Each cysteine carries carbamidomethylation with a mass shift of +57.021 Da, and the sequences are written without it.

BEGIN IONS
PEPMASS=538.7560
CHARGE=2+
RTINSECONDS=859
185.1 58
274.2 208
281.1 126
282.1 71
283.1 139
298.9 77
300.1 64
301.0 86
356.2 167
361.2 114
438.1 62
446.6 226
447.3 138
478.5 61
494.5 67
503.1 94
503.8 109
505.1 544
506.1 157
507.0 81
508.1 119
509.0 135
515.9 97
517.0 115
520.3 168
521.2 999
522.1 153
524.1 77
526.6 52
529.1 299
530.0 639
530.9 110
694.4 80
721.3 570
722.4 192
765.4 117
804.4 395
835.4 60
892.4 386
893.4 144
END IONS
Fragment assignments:
721.3,y6
361.2,y6^2
835.4,y7
892.4,y8
185.1,b2
356.2,b4
530.0,precursor-H2O^2
722.4,y6 iso1
893.4,y8 iso1
Suggested sequence: ALGNPEM[Oxidation]SNK - fairly high, 90%
Modifications: oxidation on M7
Formula: C43H73N13O17S
Calculated monoisotopic mass: 1075.4968 Da
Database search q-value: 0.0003
Organism: Staphylococcus aureus

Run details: Sample species: Staphylococcus aureus. Recorded for this sample: genotype: wild type; treatment: albumin bait; extract: albumin pull-down. The proteins had been digested by trypsin. Spectra were recorded on LTQ Orbitrap Elite using CID fragmentation. Fragment masses are of low resolution, good to about 0.5 m/z.